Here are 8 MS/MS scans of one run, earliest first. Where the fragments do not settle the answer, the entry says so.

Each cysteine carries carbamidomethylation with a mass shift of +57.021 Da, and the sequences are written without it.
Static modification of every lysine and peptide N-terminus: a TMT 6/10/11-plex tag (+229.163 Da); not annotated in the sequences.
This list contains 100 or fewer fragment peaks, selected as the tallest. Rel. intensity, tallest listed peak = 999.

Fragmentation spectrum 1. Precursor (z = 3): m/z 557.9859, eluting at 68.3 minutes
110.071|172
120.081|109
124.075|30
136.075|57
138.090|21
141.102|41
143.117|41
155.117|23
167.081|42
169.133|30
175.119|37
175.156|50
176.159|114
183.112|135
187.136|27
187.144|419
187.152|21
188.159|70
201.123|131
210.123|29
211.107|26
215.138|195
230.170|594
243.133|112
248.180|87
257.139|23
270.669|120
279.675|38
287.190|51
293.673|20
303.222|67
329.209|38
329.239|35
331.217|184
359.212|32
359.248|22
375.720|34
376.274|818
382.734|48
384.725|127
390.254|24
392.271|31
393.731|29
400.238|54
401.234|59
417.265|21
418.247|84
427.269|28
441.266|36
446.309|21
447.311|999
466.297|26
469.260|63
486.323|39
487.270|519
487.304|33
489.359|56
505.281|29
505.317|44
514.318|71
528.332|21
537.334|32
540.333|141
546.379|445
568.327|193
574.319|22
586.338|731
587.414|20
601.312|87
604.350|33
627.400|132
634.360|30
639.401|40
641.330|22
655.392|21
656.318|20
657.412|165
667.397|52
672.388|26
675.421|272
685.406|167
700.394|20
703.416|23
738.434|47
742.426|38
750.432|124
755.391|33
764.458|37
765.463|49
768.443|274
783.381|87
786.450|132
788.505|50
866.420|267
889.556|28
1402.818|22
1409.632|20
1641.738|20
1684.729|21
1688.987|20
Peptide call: TSS[Phospho]VVTLEVAK (prob. 90%)
Observed mass: 1670.936 Da
Fragment ions: {"447.31": "y2", "376.27": "y1", "586.34": "b4-H3PO4", "230.17": "whole tag", "487.27": "b3-H3PO4", "546.38": "y3", "187.14": "int(TL-CO)", "675.42": "y4", "866.42": "b6-H2O", "215.14": "int(TL)", "331.22": "b1", "685.41": "b5-H3PO4", "657.41": "y4-H2O", "183.11": "int(VT-H2O)", "786.45": "b6-H3PO4", "201.12": "int(VT)", "243.13": "int(LE)", "783.38": "b5", "418.25": "b2", "303.22": "a1", "400.24": "b2-H2O", "788.51": "y5", "329.21": "y4-H2O^2", "755.39": "a5", "889.56": "y6", "390.25": "a2", "359.25": "y1-NH3"}

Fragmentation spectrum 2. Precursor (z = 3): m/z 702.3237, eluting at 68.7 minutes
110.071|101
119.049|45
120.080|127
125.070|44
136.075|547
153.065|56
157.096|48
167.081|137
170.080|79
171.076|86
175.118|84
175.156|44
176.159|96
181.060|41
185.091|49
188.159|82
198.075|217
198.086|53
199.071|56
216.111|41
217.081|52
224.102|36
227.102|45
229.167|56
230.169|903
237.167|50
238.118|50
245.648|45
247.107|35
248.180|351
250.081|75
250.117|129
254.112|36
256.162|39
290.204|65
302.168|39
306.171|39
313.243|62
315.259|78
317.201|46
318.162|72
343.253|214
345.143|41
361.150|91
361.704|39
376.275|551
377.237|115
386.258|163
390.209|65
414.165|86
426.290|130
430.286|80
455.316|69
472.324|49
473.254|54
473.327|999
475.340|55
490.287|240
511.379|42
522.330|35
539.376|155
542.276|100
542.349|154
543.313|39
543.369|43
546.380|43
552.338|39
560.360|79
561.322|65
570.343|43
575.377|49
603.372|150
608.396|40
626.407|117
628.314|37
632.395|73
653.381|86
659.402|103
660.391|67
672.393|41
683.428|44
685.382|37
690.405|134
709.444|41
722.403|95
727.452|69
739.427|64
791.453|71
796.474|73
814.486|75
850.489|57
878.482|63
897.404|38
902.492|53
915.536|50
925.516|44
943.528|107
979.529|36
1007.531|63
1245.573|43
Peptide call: LM[Oxidation]LSTSEYS[Phospho]QS[Phospho]PK (prob. 45%); LM[Oxidation]LSTSEY[Phospho]SQS[Phospho]PK (prob. 30%); LM[Oxidation]LSTSEY[Phospho]S[Phospho]QSPK (prob. 15%)
Observed mass: 2103.949 Da
Fragment ions, assuming the first: {"473.33": "y2", "230.17": "whole tag", "376.28": "y1", "136.08": "Imm-Y", "490.29": "b2", "343.25": "b1", "539.38": "b3-CH4SO", "542.35": "y3-H3PO4", "603.37": "b3", "690.41": "b4", "426.29": "b2-CH4SO", "626.41": "b4-CH4SO", "943.53": "b7-CH4SO", "315.26": "a1", "814.49": "b6-CH4SO", "791.45": "b5", "727.45": "b5-CH4SO", "455.32": "y2-H2O", "878.48": "b6", "1007.53": "b7", "850.49": "a6", "237.17": "y2^2", "575.38": "a3", "672.39": "b4-H2O", "302.17": "int(LST)", "979.53": "a7"}

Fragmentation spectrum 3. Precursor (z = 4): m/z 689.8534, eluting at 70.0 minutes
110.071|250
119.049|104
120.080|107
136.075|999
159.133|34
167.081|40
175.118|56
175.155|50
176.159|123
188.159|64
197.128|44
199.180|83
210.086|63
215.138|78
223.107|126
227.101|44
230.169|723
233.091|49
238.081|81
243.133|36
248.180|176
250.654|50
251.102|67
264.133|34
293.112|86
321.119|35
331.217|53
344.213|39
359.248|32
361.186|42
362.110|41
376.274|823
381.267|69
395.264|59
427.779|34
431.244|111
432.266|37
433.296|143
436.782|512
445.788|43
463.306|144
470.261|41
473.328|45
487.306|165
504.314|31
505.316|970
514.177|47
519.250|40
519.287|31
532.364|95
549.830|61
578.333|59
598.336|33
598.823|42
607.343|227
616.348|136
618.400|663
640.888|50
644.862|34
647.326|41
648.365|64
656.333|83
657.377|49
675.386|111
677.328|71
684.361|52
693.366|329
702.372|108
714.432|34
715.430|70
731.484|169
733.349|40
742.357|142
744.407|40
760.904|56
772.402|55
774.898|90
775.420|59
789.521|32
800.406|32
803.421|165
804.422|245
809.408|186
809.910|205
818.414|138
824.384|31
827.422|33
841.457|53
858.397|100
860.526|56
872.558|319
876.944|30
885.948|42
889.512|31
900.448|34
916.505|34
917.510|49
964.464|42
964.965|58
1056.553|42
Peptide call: TTKT[Phospho]PEDGDYSYEIIEK (prob. 99%)
Observed mass: 2755.384 Da
Fragment ions: {"136.08": "Imm-Y", "505.32": "y2", "376.27": "y1", "230.17": "whole tag", "618.40": "y3", "436.78": "b4-H3PO4^2", "693.37": "b9-H3PO4^2", "872.56": "b4-H3PO4", "607.34": "b7-H3PO4^2", "731.48": "y4", "487.31": "y2-H2O", "742.36": "b9^2", "818.41": "b11-H3PO4^2", "223.11": "int(YS-CO)", "858.40": "b11-H2O^2", "774.90": "b10-H3PO4^2", "293.11": "int(YE)", "656.33": "b7^2", "215.14": "int(EI-CO)", "251.10": "int(YS)", "549.83": "b6-H3PO4^2", "395.26": "b3^2", "964.97": "b13-H3PO4^2 M+1", "860.53": "y5", "331.22": "b1", "233.09": "int(YS-H2O)", "514.18": "int(PEDGD)", "227.10": "int(PE)", "598.82": "b6^2", "964.46": "b13-H3PO4^2", "647.33": "b7-H2O^2", "733.35": "b9-H2O^2", "432.27": "b2", "243.13": "int(EI)", "789.52": "b3", "359.25": "y1-NH3"}

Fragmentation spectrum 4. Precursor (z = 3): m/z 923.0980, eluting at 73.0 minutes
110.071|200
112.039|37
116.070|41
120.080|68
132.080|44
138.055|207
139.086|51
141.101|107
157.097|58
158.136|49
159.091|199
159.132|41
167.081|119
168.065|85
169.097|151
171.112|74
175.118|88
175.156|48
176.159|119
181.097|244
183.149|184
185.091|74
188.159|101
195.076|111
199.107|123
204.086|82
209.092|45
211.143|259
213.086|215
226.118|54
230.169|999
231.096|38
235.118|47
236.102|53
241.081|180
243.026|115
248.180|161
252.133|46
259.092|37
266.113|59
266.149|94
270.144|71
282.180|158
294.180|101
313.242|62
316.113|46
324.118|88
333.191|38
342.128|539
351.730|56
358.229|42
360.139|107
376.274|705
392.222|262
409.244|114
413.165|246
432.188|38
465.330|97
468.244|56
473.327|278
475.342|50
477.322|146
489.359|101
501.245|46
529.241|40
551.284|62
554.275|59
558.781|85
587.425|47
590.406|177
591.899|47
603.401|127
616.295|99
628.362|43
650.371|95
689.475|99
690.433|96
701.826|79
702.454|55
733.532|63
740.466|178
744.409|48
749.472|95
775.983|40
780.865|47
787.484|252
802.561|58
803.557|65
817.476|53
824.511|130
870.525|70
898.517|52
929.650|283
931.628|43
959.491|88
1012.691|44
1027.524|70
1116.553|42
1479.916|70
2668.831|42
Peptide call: KDDS[Phospho]DDDGGGWIT[Phospho]PSNIK (prob. 99%)
Observed mass: 2766.272 Da
Fragment ions: {"230.17": "whole tag", "376.27": "y1", "787.48": "y5", "159.09": "Imm-W", "603.40": "y3", "409.24": "b3^2", "489.36": "y2", "616.30": "b7-H3PO4^2", "690.43": "y4", "558.78": "b6-H3PO4^2", "701.83": "b10-H3PO4^2", "870.53": "y6-H3PO4", "351.73": "b2^2", "702.45": "b2", "817.48": "b3", "587.43": "b1", "1116.55": "b6-H3PO4"}

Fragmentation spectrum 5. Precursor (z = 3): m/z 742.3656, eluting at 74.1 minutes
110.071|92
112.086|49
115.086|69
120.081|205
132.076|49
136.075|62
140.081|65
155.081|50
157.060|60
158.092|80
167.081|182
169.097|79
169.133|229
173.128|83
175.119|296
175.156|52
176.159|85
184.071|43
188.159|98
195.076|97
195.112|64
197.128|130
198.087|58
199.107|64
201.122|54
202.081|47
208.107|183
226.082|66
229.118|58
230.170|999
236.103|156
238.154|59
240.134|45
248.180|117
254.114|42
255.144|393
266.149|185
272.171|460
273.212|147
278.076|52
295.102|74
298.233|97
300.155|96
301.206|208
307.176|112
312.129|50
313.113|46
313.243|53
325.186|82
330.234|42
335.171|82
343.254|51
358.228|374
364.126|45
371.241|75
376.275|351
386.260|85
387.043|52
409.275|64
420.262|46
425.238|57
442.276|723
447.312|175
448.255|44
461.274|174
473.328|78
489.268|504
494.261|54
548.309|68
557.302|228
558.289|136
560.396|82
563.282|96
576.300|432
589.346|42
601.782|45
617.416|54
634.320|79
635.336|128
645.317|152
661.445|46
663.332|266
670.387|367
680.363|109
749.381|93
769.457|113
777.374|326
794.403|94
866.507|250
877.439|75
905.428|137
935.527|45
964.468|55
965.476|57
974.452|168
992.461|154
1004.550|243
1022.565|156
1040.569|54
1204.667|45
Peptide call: AGMSSNQSISS[Phospho]PVLDAVPR (prob. 90%); AGMSSNQSIS[Phospho]SPVLDAVPR (prob. 10%)
Observed mass: 2224.075 Da
Fragment ions, assuming the first: {"230.17": "whole tag", "442.28": "y4", "489.27": "b3", "272.17": "y2", "576.30": "b4", "255.14": "y2-NH3", "358.23": "b2", "670.39": "y6", "777.37": "b6", "175.12": "y1", "663.33": "b5", "866.51": "y8", "169.13": "int(PV-CO)", "557.30": "y5", "301.21": "b1", "461.27": "a3", "974.45": "b8-H2O", "1022.57": "y10-H3PO4", "992.46": "b8", "645.32": "b5-H2O", "273.21": "a1", "905.43": "b7", "558.29": "b4-H2O", "197.13": "int(PV)", "635.34": "a5", "769.46": "y7", "300.16": "int(LDA)", "749.38": "a6", "173.13": "int(SI-CO)", "158.09": "y1-NH3", "877.44": "a7", "371.24": "y3", "548.31": "a4", "229.12": "int(LD)", "425.24": "int(PVLD)", "965.48": "a8 M+1", "964.47": "a8", "201.12": "int(SI)", "112.09": "Imm-R-NH3", "202.08": "int(SN)", "935.53": "y9-H3PO4", "364.13": "int(S[Phospho]PV)", "184.07": "int(SN-H2O)", "330.23": "a2"}

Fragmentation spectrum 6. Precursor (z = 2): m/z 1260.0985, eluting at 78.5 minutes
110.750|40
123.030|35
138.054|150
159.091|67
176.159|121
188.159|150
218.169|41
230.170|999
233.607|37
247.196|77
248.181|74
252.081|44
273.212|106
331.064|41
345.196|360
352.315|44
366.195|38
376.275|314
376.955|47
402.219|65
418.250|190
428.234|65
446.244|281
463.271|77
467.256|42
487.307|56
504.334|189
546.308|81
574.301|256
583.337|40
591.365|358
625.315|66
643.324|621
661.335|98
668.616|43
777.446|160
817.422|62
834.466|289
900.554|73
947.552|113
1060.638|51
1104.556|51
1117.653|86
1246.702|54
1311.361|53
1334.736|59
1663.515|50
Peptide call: DTQSPS[Phospho]TCSEGLLGWSQK (prob. 45%); DTQS[Phospho]PSTCSEGLLGWSQK (prob. 20%); DTQSPST[Phospho]CSEGLLGWSQK (prob. 20%); DTQSPSTCS[Phospho]EGLLGWSQK (prob. 15%)
Observed mass: 2518.182 Da
Fragment ions, assuming the first: {"230.17": "whole tag", "643.32": "b4-H2O", "345.20": "b1", "591.37": "y3", "376.28": "y1", "834.47": "y5", "446.24": "b2", "574.30": "b3", "418.25": "a2", "504.33": "y2", "777.45": "y4", "947.55": "y6", "661.34": "b4", "1117.65": "y8", "546.31": "a3", "159.09": "Imm-W", "428.23": "b2-H2O", "487.31": "y2-NH3", "1246.70": "y9", "1060.64": "y7"}

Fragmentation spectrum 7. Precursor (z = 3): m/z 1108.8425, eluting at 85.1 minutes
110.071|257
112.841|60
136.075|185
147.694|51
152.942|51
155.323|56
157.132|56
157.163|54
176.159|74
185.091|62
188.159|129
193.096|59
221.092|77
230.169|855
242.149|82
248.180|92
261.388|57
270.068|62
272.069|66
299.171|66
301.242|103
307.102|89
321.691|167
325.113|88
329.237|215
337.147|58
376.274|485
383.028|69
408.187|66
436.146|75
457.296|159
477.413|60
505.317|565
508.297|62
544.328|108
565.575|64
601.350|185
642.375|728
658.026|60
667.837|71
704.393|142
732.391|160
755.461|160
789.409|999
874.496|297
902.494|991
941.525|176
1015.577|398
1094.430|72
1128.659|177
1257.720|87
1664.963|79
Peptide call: VQSGMGLILQGYES[Phospho]GS[Phospho]EEEGEIHEK (prob. 40%); VQSGMGLILQGY[Phospho]ES[Phospho]GSEEEGEIHEK (prob. 30%); VQSGMGLILQGY[Phospho]ESGS[Phospho]EEEGEIHEK (prob. 30%)
Observed mass: 3323.506 Da
Fragment ions, assuming the first: {"789.41": "b6", "902.49": "b7", "230.17": "whole tag", "642.38": "y3", "505.32": "y2", "376.27": "y1", "1015.58": "b8", "874.50": "a7", "110.07": "Imm-H", "329.24": "b1", "136.08": "Imm-Y", "601.35": "b4", "1128.66": "b9", "941.53": "y6", "321.69": "y3^2", "732.39": "b5", "755.46": "y4", "457.30": "b2", "704.39": "a5", "544.33": "b3", "301.24": "a1", "242.15": "int(LQ)", "221.09": "int(GY)", "299.17": "int(LQG)", "193.10": "int(GY-CO)"}

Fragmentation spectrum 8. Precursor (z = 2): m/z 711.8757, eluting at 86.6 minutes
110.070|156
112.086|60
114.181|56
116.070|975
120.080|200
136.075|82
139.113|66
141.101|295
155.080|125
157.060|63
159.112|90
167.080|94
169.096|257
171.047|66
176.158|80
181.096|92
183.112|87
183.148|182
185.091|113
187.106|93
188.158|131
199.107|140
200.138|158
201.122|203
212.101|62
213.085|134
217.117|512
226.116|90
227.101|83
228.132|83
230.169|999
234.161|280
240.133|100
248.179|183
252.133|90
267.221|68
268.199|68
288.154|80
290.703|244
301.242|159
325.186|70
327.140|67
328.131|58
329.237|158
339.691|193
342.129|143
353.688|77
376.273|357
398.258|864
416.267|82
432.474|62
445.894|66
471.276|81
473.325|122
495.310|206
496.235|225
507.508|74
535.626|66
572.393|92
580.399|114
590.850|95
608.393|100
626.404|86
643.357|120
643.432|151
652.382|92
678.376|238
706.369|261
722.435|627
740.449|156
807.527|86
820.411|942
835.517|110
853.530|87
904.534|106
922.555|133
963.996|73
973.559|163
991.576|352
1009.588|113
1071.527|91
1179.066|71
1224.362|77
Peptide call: VS[Phospho]PLNLSSVTP (prob. 99%)
Observed mass: 1421.737 Da
Fragment ions: {"230.17": "whole tag", "116.07": "y1", "820.41": "b5", "398.26": "b2-H3PO4", "722.44": "b5-H3PO4", "217.12": "y2", "706.37": "b4", "678.38": "a4", "496.24": "b2", "495.31": "b3-H3PO4", "301.24": "a1", "329.24": "b1", "199.11": "y2-H2O", "922.56": "b7-H3PO4", "1009.59": "b8-H3PO4", "835.52": "b6-H3PO4", "608.39": "b4-H3PO4", "288.15": "int(LSS)", "325.19": "int(PLN)"}

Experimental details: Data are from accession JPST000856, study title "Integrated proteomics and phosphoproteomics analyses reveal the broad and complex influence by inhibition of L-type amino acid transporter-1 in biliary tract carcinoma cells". This one is from Homo sapiens. Conditions of this sample: strain: KKU-100; material: biliary tract cancer cells; extract: IMAC phosphopeptide enrichment. Digest: trypsin. Mass spectrometer used: Q Exactive.